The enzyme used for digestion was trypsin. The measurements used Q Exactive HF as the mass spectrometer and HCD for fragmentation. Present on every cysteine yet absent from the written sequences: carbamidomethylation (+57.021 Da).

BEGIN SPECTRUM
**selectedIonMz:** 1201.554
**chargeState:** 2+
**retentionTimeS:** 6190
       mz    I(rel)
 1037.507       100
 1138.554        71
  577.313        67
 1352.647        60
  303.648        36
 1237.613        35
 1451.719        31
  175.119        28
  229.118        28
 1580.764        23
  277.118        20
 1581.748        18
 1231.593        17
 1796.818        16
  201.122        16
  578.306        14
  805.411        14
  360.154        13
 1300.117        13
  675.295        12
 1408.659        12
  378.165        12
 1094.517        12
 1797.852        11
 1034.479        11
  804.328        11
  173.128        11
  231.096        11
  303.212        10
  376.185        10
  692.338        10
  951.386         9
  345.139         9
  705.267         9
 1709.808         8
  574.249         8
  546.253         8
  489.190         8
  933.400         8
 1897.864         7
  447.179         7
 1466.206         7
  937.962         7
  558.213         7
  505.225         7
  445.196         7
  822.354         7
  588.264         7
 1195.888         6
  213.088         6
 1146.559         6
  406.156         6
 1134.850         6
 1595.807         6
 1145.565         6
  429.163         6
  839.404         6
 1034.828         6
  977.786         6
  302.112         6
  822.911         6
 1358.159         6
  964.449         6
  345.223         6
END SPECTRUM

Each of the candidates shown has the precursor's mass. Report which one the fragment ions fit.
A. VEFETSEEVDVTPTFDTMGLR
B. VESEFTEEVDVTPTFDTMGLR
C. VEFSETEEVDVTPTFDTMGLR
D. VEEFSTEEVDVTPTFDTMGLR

A (VEFETSEEVDVTPTFDTMGLR). Matches (b and y ions) = 19 for A, 16 for B, 16 for C and 17 for D.

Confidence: firm
Peaks accounted for: 1037.507 y9, 1138.554 y10, 577.313 y5, 1352.647 y12, 1237.613 y11, 1451.719 y13, 175.119 y1, 229.118 b2, 1580.764 y14, 277.118 int(EF), 1796.818 y16, 201.122 a2, 360.154 int(FET-18), 675.295 b6-18, 378.165 int(FET), 804.328 b7-18, 231.096 int(ET), 376.185 b3, 692.338 y6, 951.386 b8, 1709.808 y15, 1897.864 y17, 505.225 b4, 822.354 b7, 588.264 b5-18, 213.088 int(ET-18), 839.404 y7, 345.223 y3